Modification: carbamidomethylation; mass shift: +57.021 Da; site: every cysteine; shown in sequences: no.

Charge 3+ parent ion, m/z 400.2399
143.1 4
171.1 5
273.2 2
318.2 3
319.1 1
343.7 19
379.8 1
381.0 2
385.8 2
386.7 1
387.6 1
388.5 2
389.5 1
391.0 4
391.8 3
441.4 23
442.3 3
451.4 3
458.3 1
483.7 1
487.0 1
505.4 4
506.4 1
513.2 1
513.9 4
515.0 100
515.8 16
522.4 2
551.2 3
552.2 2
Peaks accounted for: 171.1 is b2, 343.7 is y8^3+, 441.4 is b4, 442.3 is b4 iso1, 515.0 is y8^2+
Call: GLNRIQTQIR
Probability: 60%
Observed mass: 1197.698 Da

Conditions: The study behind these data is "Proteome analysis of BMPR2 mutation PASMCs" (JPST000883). Taxonomy: Mus musculus. Recorded for this sample: material: pulmonary artery smooth muscle cells; genotype: BMPR2 mutant, PERK conditional knockout; treatment: hypoxia. Proteins were digested with trypsin. Source instrument: Orbitrap Fusion ETD. Fragment m/z values are accurate only to about 0.5.